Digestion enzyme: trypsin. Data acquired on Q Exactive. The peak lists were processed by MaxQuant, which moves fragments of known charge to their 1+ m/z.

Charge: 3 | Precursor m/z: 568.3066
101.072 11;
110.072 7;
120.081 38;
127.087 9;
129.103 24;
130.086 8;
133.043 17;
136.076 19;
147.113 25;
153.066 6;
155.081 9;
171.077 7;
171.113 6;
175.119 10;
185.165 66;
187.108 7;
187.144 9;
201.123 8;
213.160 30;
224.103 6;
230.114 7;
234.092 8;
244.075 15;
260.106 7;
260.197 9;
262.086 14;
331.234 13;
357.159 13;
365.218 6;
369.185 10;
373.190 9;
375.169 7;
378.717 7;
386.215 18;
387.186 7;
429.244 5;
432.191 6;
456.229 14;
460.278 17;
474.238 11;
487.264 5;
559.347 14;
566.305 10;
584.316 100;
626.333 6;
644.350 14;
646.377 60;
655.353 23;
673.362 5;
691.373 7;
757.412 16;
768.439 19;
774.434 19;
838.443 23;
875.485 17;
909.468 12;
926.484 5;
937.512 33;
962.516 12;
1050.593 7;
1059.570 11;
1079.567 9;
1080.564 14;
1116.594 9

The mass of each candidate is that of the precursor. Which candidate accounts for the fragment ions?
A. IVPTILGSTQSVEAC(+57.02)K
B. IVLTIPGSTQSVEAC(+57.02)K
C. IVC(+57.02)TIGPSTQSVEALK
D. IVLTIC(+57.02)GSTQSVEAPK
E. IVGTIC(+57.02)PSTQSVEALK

(C)
Tally of matched b and y ions: 2 for A, 2 for B, 15 for C, 2 for D and 12 for E.

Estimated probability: 99%
Labelled peaks: immonium Q = 101.07; int. GP-CO = 127.09; y1-H2O = 129.10; y1-NH3 = 130.09; immonium C(cam) = 133.04; y1 = 147.11; int. GP = 155.08; int. IG = 171.11; a2 = 185.17; int. SV = 187.11; b2 = 213.16; int. TQ = 230.11; int. C(+57.02)T-CO = 234.09; int. C(+57.02)T-H2O = 244.08; int. VC(+57.02) = 260.11; y2 = 260.20; int. C(+57.02)T = 262.09; y3 = 331.23; int. C(+57.02)TI-H2O = 357.16; b3 = 373.19; int. C(+57.02)TI = 375.17; y7-H2O++ = 378.72; int. SVEA = 387.19; y8-H2O++ = 429.24; int. C(+57.02)TIG = 432.19; b4-H2O = 456.23; y4 = 460.28; b4 = 474.24; y5 = 559.35; b6-H2O = 626.33; b6 = 644.35; y6 = 646.38; y7-NH3 = 757.41; y7 = 774.43; y8 = 875.49; y9 = 962.52; y10 = 1059.57; y11 = 1116.59